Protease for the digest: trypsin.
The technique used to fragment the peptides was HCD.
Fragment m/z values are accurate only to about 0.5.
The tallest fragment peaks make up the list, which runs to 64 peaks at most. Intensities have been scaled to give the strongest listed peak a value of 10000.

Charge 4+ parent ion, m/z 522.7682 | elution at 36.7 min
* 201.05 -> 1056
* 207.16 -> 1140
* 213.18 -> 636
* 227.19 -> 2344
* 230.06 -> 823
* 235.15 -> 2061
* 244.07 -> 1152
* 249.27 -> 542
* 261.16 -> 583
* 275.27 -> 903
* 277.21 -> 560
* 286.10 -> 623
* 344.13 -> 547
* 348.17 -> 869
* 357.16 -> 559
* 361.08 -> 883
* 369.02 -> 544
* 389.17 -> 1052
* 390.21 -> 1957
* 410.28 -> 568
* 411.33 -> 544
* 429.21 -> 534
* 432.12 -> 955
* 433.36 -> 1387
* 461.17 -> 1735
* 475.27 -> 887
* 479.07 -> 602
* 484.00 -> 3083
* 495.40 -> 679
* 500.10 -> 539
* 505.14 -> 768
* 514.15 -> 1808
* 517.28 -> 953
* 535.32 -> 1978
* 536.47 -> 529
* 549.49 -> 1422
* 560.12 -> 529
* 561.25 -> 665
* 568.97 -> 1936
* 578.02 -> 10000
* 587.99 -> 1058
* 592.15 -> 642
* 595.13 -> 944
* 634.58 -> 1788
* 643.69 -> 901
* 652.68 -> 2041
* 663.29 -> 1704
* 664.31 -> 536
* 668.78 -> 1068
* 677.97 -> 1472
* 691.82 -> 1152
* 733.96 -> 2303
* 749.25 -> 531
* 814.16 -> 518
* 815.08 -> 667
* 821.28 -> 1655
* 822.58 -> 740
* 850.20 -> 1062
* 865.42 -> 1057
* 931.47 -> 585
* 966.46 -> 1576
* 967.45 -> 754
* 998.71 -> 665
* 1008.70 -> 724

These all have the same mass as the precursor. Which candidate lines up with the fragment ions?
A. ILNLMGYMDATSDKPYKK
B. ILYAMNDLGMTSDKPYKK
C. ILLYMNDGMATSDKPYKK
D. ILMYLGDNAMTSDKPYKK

Which one? B, ILYAMNDLGMTSDKPYKK.

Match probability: 99%
Fragment assignments:
ion	m/z
y10^2+	578.02
y8^2+	484.00
b2	227.19
y4	535.32
b3	390.21
y11^2+	634.58
b4	461.17
y5	663.29
b7	821.28
y8	966.46
y9^2+	549.49
y7^2+ or a4	433.36
y12^2+	691.82
y15^2+	850.20
y7	865.42
y4-18	517.28
y2	275.27
y8 13C	967.45
b5	592.15
y16^2+	931.47
y5 13C	664.31
y4 13C	536.47